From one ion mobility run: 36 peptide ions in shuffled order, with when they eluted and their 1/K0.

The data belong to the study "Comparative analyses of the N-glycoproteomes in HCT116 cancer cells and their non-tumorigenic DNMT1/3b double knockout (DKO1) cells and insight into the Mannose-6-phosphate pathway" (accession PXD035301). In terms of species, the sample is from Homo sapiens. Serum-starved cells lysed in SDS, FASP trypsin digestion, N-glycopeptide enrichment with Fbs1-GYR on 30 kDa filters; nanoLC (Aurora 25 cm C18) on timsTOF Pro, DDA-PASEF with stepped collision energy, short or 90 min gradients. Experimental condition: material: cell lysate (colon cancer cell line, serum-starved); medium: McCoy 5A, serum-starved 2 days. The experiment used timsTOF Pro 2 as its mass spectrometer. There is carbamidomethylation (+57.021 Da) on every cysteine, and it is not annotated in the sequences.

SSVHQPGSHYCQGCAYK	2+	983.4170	8.1	1.167
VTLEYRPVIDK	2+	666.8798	23.4	1.009
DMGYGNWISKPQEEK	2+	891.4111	26.2	1.118
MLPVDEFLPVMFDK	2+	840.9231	51.3	1.094
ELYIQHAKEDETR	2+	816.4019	11.5	1.089
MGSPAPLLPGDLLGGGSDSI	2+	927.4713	50.7	1.139
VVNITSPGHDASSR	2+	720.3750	11.9	1.005
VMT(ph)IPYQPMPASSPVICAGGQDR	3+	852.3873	41.3	0.991
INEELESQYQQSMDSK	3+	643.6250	23.1	0.849
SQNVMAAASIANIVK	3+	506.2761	36.2	0.849
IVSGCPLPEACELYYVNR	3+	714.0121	37.5	0.971
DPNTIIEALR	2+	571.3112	50.8	0.867
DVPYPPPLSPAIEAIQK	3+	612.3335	44.1	0.834
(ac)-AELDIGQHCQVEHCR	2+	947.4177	20.4	1.148
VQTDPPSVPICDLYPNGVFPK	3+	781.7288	44.5	0.979
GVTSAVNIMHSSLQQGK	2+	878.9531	24.6	1.167
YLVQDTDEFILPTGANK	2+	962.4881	39.5	1.165
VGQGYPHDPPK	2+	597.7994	8.8	0.936
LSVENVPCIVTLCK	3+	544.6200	38.7	0.819
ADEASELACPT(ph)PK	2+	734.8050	20.3	1.020
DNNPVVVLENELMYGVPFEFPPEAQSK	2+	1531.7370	53.2	1.462
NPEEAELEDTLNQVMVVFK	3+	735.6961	51.4	0.969
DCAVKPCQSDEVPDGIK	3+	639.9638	20.0	0.929
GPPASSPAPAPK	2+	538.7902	9.6	0.869
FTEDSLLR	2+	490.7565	24.4	0.849
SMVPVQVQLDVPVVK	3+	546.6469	42.4	0.867
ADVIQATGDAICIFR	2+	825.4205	42.2	1.061
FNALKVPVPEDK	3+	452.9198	25.9	0.736
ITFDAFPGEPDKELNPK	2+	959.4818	33.5	1.169
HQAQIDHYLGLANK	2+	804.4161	20.5	1.075
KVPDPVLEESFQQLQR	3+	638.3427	33.9	0.864
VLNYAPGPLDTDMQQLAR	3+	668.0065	39.2	0.880
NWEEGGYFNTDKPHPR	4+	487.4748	19.6	0.778
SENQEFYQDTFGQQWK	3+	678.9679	33.7	0.920
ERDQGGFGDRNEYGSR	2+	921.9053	8.9	1.071
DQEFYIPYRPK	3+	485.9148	28.7	0.782